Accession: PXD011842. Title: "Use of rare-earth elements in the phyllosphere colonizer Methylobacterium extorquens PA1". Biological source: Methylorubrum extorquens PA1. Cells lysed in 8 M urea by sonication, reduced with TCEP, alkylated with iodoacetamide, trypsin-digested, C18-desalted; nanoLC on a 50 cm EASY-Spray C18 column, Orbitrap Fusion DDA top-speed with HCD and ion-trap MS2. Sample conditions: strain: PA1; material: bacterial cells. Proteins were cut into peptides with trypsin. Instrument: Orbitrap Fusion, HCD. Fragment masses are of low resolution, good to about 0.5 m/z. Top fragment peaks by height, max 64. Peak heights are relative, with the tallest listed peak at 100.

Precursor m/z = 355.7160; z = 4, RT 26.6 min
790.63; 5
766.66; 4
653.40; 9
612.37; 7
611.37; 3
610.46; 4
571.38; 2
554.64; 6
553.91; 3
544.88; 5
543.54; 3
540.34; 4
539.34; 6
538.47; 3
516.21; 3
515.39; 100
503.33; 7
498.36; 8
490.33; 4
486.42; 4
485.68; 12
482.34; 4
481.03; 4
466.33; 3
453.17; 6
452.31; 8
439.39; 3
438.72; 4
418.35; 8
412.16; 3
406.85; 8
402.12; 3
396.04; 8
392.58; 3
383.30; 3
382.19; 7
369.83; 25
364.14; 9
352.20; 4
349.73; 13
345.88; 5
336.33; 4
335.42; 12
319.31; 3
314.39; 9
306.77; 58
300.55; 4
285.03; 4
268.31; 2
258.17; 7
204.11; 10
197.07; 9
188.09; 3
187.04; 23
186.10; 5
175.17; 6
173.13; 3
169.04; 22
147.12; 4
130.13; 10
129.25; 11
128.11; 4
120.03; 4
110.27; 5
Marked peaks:
ion	m/z
y_5	515.39
y_11 3+	369.83
y_2-NH3	187.04
y_7 2+	335.42
y_10 2+	485.68
y_1-H2O	129.25
y_2	204.11
b_3	314.39
y_5-NH3	498.36
y_12 2+	610.46
y_1	147.12
a_2	173.13
b_5	538.47
y_11 2+	553.91
y_5 13C	516.21
Shortlist:
#1 VTIHSGRPGVVIGK | secure, 99%
Modifications: none
Formula: C63H110N20O17
Calculated mass: 1418.8358 Da
Mass error: -0.6 ppm
Intensity explained: 42%
Bond coverage: 8 of 13
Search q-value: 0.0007
Protein match: Small ribosomal subunit protein uS3 (rpsC, A0A1S1P4Z3)
Observed mass: 1418.835 Da
Order taken from the database: V1-T2, G6-R7, P8-G9, V10-I12